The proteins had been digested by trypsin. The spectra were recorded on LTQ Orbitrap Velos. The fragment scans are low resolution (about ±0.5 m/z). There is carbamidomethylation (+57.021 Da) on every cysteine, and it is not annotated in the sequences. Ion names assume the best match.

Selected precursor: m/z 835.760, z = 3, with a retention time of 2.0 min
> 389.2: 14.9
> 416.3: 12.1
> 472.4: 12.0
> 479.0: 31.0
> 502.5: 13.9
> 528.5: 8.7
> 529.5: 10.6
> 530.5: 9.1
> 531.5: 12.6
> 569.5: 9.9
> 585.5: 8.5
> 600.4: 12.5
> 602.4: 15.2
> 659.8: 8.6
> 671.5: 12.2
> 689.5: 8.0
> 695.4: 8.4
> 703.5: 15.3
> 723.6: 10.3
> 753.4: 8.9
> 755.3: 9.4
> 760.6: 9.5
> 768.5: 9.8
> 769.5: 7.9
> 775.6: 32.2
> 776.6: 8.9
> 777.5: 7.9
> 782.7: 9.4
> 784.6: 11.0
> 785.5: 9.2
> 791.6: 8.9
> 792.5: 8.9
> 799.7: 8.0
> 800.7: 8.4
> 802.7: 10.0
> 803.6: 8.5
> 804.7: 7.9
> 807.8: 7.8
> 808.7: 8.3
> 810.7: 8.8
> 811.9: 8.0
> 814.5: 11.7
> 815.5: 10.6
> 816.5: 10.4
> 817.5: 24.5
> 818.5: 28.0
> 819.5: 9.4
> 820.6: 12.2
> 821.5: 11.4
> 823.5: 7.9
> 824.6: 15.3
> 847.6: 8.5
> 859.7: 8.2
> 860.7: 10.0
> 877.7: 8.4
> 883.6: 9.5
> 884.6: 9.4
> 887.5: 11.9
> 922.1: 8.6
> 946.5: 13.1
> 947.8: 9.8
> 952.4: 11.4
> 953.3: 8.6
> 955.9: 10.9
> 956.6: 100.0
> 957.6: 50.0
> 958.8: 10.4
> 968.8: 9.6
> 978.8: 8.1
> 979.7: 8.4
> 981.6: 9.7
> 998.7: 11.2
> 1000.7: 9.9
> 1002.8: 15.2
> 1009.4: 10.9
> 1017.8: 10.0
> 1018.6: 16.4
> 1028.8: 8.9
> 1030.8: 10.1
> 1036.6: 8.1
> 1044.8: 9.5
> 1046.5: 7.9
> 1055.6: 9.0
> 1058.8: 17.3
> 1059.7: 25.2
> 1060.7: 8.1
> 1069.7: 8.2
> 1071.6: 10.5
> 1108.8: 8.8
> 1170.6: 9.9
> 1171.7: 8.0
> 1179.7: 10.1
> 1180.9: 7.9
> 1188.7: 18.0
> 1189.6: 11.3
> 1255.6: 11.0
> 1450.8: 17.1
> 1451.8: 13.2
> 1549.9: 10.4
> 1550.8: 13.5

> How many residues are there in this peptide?
22 amino acid residues.

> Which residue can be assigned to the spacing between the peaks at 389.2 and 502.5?
Taking the difference yields 113.3, in agreement with leucine or isoleucine (L/I), residue mass 113.1.

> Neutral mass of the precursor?
2504.258 Da, i.e. (m/z − 1.00728) × 3.

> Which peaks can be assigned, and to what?
y(3)+ 389.2 | y(8)++ 479.0 | y(4)+ 502.5 | y(9)++ 528.5 | b(6)+ 569.5 | b(14)++ 775.6 | b(8)+ 847.6 | b(9)+ 946.5 | y(8)+ 956.6 | y(8)+ isotope 957.6 | b(18)++ 1002.8 | y(17)++ 1018.6 | y(9)+ 1055.6 | b(10)+ 1059.7 | b(10)+ isotope 1060.7 | b(20)++ 1108.8 | y(10)+ 1170.6 | y(10)+ isotope 1171.7 | b(11)+ or y(21)++ 1188.7 | b(13)+ 1450.8 | b(13)+ isotope 1451.8 | b(14)+ 1549.9

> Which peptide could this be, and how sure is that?
EAGIVVDYVLEFDVPDELIVDR - 99%